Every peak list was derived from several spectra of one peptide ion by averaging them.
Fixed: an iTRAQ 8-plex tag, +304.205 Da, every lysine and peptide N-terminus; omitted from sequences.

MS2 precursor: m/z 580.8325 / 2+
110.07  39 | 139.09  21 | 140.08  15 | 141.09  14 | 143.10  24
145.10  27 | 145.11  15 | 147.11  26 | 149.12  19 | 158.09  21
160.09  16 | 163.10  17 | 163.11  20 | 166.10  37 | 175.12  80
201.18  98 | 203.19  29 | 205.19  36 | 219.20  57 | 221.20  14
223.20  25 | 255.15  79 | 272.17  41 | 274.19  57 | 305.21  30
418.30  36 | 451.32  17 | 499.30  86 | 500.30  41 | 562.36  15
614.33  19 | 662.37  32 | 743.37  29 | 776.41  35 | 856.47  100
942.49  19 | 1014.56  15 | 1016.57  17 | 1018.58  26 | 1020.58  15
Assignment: LEDNLPR
Assignment confidence: 99%
Other possibilities: none in contention
Modified residues: only the fixed ones; Intensity explained: 39%; Backbone bonds with an ion: 6 of 6; Protein's organism: Escherichia coli
Labelled peaks:
- y1-NH3, 158.09
- y1, 175.12
- y2-NH3, 255.15
- y2, 272.17
- cleaved tag, 305.21
- b1, 418.30
- y4, 499.30
- y4 isotope, 500.30
- y5, 614.33
- b3, 662.37
- y6, 743.37
- b4, 776.41

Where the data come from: Sample organism: Escherichia coli. Fragmentation | HCD.